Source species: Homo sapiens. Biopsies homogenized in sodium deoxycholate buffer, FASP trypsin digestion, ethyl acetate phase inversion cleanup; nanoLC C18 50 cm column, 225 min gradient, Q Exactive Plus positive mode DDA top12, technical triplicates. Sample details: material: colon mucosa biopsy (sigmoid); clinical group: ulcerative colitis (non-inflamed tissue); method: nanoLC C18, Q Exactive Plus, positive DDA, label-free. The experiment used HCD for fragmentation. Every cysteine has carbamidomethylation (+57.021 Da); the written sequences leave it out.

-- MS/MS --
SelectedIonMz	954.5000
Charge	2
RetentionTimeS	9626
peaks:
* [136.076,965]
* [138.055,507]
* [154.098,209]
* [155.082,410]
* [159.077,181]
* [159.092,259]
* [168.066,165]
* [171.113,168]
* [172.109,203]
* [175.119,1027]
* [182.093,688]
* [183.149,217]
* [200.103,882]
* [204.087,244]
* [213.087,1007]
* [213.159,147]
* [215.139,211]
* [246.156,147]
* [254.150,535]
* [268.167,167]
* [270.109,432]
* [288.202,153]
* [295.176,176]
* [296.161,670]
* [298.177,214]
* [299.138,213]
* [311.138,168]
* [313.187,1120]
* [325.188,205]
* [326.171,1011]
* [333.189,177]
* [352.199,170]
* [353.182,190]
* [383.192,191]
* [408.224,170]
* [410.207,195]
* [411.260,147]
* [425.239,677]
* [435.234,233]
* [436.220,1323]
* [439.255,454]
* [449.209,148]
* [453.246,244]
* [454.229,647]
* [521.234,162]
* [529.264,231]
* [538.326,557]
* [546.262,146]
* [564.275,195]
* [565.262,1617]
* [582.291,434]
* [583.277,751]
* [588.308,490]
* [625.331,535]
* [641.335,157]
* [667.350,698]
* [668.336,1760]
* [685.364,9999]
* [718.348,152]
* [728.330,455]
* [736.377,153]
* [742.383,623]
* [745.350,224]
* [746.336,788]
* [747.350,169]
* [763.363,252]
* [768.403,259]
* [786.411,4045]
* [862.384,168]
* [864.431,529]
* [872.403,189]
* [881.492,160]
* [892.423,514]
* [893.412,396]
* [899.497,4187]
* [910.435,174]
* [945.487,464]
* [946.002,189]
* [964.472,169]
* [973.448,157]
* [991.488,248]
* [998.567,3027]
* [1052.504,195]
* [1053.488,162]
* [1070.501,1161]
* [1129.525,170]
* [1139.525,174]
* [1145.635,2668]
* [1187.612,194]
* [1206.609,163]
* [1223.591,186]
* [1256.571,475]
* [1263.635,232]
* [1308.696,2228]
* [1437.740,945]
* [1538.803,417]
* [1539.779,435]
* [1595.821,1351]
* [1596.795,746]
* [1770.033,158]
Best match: QALGTEYFVLTPPGTSAR
ID confidence: 0.99
Molecular formula: C86H134N22O27 | Monoisotopic mass: 1906.9789 Da | Precursor mass error: +3.4 ppm | Matched intensity: 69% | From protein: IgGFc-binding protein (FCGBP, Q9Y6R7) | Residues: 137-154 | Organism: Homo sapiens | Observed mass: 1906.985 Da | Order not shown by the fragments: Q1-A2, G4-T5, P13-T15
Annotated peaks: Y immonium (136.076); internal-PG (155.082); internal-GT (159.077); internal-LG (171.113); a2 (172.109); y1 (175.119); b2-18 (182.093); b2 (200.103); internal-VL (213.159); internal-LT (215.139); y2 (246.156); b3-18 (295.176); b3-17 (296.161); internal-YF (311.138); b3 (313.187); y3 (333.189); b4-18 (352.199); b4-17 (353.182); internal-YFV (410.207); internal-VLTP (411.260); b5-18 (453.246); b5-17 (454.229); b6-18 (582.291); b6-17 (583.277); y6 (588.308); y7-18 (667.350); y7-17 (668.336); y7 (685.364); b7-18 (745.350); b7-17 (746.336); b7 (763.363); y8-18 (768.403); y8 (786.411); y9-18 (881.492); b8-18 (892.423); b8-17 (893.412); y9 (899.497); b8 (910.435); prec-18^2 (945.487); b9-18 (991.488); y10 (998.567); y11 (1145.635); b11-17 (1206.609); y12 (1308.696); y13 (1437.740); y15 (1595.821)